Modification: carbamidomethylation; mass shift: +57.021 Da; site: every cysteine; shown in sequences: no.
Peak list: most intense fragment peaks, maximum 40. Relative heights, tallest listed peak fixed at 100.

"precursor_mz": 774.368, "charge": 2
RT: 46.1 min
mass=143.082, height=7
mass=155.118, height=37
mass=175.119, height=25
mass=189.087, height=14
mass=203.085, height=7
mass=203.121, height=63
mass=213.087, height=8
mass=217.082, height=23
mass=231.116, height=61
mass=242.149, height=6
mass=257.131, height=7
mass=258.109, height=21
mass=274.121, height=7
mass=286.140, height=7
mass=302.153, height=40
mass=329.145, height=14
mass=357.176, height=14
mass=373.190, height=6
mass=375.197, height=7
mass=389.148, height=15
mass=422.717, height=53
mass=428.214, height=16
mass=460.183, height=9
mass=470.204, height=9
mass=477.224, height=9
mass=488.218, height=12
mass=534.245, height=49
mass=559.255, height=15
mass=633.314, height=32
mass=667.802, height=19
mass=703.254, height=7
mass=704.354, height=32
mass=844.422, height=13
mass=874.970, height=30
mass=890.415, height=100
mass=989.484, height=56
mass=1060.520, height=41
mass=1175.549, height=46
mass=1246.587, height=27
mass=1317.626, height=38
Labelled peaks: 175.119 is y1 +R, 477.224 is y4 +GMN, 534.245 is y5 +G, 633.314 is y6 +V, 704.354 is y7 +A, 890.415 is y9 +DA, 989.484 is y10 +V, 1060.520 is y11 +A, 1175.549 is y12 +D, 1246.587 is y13 +A, 1317.626 is y14 +A, 231.116 is b2 +VM, 302.153 is b3 +A, 373.190 is b4 +A, 488.218 is b5 +D, 559.255 is b6 +A, 470.204 is b5-H2O, 203.121 is a2, 143.082 is internal-AA, 203.085 is internal-MA, 242.149 is internal-AAV, 258.109 is internal-AAD, 274.121 is internal-MAA, 286.140 is internal-DAV, 329.145 is internal-AADA, 357.176 is internal-ADAV, 389.148 is internal-MAAD
Candidates:
1. VMAADAVDAAVGGMNR	confident
Mods: none
Calculated mass: 1546.7232 Da
Explained intensity: 76%
Bond coverage: 11 of 15
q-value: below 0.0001
Taxon: Frankia alni
Measured neutral mass: 1546.721 Da
Order taken from the database: V1-M2, D8-A9, G13-N15

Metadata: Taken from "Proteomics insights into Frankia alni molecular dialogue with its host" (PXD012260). Taxon: Frankia alni ACN14a. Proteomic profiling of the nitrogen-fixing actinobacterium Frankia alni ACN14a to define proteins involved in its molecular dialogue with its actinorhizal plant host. The sample: strain: ACN14a. enzyme=trypsin. Instrument = Q Exactive.